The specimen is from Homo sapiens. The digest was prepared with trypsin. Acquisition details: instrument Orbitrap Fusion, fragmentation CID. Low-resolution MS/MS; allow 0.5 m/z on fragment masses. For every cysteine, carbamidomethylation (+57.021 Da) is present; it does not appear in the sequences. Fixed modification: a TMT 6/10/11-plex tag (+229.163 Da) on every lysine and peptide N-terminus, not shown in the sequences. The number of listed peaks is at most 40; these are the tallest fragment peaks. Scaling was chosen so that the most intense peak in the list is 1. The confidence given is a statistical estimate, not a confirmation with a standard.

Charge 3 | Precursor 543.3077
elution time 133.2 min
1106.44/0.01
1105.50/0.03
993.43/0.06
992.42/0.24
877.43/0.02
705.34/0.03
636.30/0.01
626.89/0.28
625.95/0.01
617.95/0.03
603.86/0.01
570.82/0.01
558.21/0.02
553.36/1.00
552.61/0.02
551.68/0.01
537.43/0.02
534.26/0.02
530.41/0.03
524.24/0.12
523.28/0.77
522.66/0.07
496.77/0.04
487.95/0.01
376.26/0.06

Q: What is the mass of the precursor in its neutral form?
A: 1626.901 Da, from (m/z − 1.00728) × 3.

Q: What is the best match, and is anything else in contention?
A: LNTFGDDIFK
Estimated confidence: very strong, 99%

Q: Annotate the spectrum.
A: b_8 2+ at 553.36 | y_2 at 523.28 | b_9 2+ at 626.89 | b_7 at 992.42 | y_2 M+1 at 524.24 | y_1 at 376.26 | b_7 M+1 at 993.43 | b_7 2+ at 496.77 | a_3 at 530.41 | b_4 at 705.34 | b_8 at 1105.50 | b_9-H2O 2+ at 617.95 | prec-H2O 3+ at 537.43 | b_6 at 877.43 | b_8 M+1 at 1106.44